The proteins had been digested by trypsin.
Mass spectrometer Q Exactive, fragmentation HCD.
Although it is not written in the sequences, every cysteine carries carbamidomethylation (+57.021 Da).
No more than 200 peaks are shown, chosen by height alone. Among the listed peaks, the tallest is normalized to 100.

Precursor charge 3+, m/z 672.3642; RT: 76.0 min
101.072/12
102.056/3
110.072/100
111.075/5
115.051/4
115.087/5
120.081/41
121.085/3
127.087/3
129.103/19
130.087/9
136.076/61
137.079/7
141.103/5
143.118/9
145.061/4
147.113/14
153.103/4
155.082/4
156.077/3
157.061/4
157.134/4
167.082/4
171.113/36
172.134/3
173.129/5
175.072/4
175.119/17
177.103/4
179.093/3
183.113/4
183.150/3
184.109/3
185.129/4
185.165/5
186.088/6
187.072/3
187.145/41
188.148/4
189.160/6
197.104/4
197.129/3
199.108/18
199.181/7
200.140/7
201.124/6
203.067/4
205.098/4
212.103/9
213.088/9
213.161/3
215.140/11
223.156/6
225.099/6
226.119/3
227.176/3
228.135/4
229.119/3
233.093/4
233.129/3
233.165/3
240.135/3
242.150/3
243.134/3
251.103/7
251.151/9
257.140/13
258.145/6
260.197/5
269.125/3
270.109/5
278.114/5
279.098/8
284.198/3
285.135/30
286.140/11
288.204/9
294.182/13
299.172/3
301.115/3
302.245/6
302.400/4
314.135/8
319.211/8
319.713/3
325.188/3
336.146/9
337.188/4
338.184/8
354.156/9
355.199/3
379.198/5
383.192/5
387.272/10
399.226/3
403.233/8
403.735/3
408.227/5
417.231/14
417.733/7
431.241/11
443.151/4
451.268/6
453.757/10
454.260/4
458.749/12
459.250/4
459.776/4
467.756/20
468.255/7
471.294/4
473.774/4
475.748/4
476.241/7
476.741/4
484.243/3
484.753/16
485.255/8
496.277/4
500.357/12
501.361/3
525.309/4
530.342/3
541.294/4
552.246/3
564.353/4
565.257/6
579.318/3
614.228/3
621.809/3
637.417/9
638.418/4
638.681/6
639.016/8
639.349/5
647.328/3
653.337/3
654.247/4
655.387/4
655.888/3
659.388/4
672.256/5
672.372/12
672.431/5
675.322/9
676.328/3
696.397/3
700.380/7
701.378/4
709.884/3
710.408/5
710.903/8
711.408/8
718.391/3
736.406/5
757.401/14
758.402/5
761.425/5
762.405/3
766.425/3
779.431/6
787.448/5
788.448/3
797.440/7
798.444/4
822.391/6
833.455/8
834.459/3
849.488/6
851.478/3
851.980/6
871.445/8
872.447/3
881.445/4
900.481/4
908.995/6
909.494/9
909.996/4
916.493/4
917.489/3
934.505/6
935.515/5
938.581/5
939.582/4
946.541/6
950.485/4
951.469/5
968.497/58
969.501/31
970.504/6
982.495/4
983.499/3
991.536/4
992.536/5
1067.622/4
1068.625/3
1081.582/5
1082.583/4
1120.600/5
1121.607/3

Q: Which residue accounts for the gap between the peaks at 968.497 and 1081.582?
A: Spacing 113.085 -> leucine or isoleucine (L/I), residue mass 113.084.

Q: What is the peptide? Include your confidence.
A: TPN[+0.9840]GLILSHLPNGPTAHFK (prob. 0.95)

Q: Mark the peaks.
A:
- 110.07: immonium H
- 111.08: immonium H+i
- 120.08: immonium F
- 121.09: immonium F+i
- 127.09: int(GP-28)
- 129.10: y1-18
- 130.09: y1-17
- 147.11: y1
- 155.08: int(GP)
- 171.11: a2
- 173.13: int(LS-28)
- 183.11: int(LS-18)
- 184.11: int(PN-28)
- 197.10: int(SH-28)
- 199.11: b2
- 199.18: int(LI-28)
- 201.12: int(LS)
- 212.10: int(PN)
- 213.09: int(PN[+0.9840])
- 223.16: int(HL-28)
- 225.10: int(SH)
- 227.18: int(LI)
- 251.15: int(HL)
- 257.14: int(HF-28)
- 269.13: int(PNG)
- 270.11: int(PN[+0.9840]G)
- 284.20: int(GLI)
- 285.14: int(HF)
- 286.14: int(N[+0.9840]GL)
- 294.18: y2
- 314.14: b3
- 325.19: int(LPN)
- 338.18: int(LSH)
- 383.19: int(PN[+0.9840]GL)
- 399.23: int(N[+0.9840]GLI)
- 431.24: y3
- 451.27: int(ILSH)
- 458.75: b9-18^2
- 459.25: b9-18^2+i
- 467.76: b9^2
- 468.26: b9^2+i
- 475.75: y9-18^2
- 476.24: y9-17^2
- 476.74: y9-17^2+i
- 484.24: b5
- 484.75: y9^2
- 485.26: y9^2+i
- 496.28: int(PN[+0.9840]GLI)
- 541.29: y10^2
- 579.32: b6-18
- 638.68: y18^3
- 639.02: y18^3+i
- 639.35: y18^3+2i
- 653.34: y12^2
- 700.38: y6
- 701.38: y6+i
- 709.88: y13^2
- 710.41: b7
- 757.40: y7
- 758.40: y7+i
- 766.43: y14^2
- 779.43: b8-18
- 797.44: b8
- 798.44: b8+i
- 851.48: y16^2
- 851.98: y16^2+i
- 871.45: y8
- 872.45: y8+i
- 900.48: y17-17^2
- 909.00: y17^2
- 909.49: y17^2+i
- 910.00: y17^2+2i
- 916.49: b9-18
- 917.49: b9-18+i
- 934.51: b9
- 935.52: b9+i
- 950.49: y9-18
- 951.47: y9-17
- 968.50: y9
- 969.50: y9+i
- 970.50: y9+2i
- 1081.58: y10
- 1082.58: y10+i